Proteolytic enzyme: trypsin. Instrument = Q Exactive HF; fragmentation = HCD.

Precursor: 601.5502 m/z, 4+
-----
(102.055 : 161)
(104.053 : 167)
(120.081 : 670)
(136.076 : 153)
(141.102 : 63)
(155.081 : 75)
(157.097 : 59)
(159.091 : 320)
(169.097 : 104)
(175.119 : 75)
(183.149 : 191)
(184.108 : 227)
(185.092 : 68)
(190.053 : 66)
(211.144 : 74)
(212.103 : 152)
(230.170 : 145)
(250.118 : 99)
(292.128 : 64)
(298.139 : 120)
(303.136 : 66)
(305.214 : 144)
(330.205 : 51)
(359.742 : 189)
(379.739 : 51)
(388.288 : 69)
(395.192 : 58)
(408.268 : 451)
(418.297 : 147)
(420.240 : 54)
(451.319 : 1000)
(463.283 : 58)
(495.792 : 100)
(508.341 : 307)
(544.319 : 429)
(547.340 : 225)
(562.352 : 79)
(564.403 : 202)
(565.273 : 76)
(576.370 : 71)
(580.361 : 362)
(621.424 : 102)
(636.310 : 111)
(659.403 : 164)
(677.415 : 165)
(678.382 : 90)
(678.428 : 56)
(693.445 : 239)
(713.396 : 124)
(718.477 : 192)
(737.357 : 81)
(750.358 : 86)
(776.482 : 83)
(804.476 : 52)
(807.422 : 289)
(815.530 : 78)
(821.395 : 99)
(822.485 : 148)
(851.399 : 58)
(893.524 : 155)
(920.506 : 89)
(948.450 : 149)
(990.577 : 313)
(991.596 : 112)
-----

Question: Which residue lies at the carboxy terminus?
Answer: R (arginine).

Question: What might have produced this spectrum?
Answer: [+304.2071]-IEMELFADTTPNTAENFR (0.99)

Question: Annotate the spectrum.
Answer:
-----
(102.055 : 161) [imm E]
(104.053 : 167) [imm M]
(120.081 : 670) [imm F]
(136.076 : 153) [?]
(141.102 : 63) [?]
(155.081 : 75) [?]
(157.097 : 59) [?]
(159.091 : 320) [?]
(169.097 : 104) [?]
(175.119 : 75) [y1]
(183.149 : 191) [?]
(184.108 : 227) [?]
(185.092 : 68) [?]
(190.053 : 66) [?]
(211.144 : 74) [?]
(212.103 : 152) [?]
(230.170 : 145) [?]
(250.118 : 99) [?]
(292.128 : 64) [?]
(298.139 : 120) [?]
(303.136 : 66) [?]
(305.214 : 144) [whole tag]
(330.205 : 51) [?]
(359.742 : 189) [?]
(379.739 : 51) [?]
(388.288 : 69) [?]
(395.192 : 58) [?]
(408.268 : 451) [?]
(418.297 : 147) [b1]
(420.240 : 54) [?]
(451.319 : 1000) [?]
(463.283 : 58) [?]
(495.792 : 100) [?]
(508.341 : 307) [?]
(544.319 : 429) [?]
(547.340 : 225) [b2]
(562.352 : 79) [?]
(564.403 : 202) [?]
(565.273 : 76) [y4]
(576.370 : 71) [?]
(580.361 : 362) [?]
(621.424 : 102) [?]
(636.310 : 111) [y5]
(659.403 : 164) [?]
(677.415 : 165) [?]
(678.382 : 90) [b3]
(678.428 : 56) [?]
(693.445 : 239) [?]
(713.396 : 124) [?]
(718.477 : 192) [?]
(737.357 : 81) [y6]
(750.358 : 86) [?]
(776.482 : 83) [?]
(804.476 : 52) [?]
(807.422 : 289) [b4]
(815.530 : 78) [?]
(821.395 : 99) [?]
(822.485 : 148) [?]
(851.399 : 58) [y7]
(893.524 : 155) [?]
(920.506 : 89) [b5]
(948.450 : 149) [y8]
(990.577 : 313) [?]
(991.596 : 112) [?]
-----
Another precursor seems to contribute: [+304.2071]-SALTVVDDMIK[+304.2071] (3+), giving y1 451.32, b2 463.28, y2 564.40, b3 576.37, b4 677.42, b5 776.48, b7 990.58